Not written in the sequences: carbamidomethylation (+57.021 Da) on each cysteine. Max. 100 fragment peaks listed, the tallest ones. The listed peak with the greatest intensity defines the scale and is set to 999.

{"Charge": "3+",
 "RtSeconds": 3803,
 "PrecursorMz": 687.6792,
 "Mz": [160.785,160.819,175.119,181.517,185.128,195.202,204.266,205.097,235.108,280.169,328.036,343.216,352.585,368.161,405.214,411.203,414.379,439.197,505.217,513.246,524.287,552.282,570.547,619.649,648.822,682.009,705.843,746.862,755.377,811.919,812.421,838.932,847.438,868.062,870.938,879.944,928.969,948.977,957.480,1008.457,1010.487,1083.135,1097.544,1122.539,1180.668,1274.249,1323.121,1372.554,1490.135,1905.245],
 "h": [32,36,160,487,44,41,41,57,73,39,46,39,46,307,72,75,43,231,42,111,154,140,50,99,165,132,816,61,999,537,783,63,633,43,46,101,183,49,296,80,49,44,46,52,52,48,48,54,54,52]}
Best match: FGYALVNGTIGMYDRLDR - almost certain
Modifications: none
Chemical formula: C92H141N25O27S
Bond coverage: 10 of 17
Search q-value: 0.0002
Protein match: Bardet-Biedl syndrome 2 protein homolog (CHLRE_06g257250v5, A0A2K3DMF6)
Residues: 205-222
Precursor neutral mass: 2060.016 Da
What each peak is:
  175.119 y(1)
  280.169 y(4)++
  513.246 y(8)++
  648.822 y(11)++
  705.843 y(12)++
  755.377 y(13)++
  811.919 y(14)++
  847.438 y(15)++
  928.969 y(16)++
  619.649 y(16)+++
  957.480 y(17)++
  205.097 b(2)
  368.161 b(3)
  439.197 b(4)
  552.282 b(5)
  1008.457 y(8)-NH3
  746.862 y(13)-NH3++
  838.932 y(15)-NH3++
  411.203 a(4)
  524.287 a(5)
  682.009 precursor-NH3+++
  185.128 internal AL
  235.108 internal YA
  405.214 internal GYAL
  812.421 y(14)++ isotope

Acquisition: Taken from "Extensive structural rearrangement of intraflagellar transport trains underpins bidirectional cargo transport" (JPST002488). The sample is from Chlamydomonas reinhardtii. Proteolysis was carried out with trypsin. Instrument of acquisition: Orbitrap Eclipse.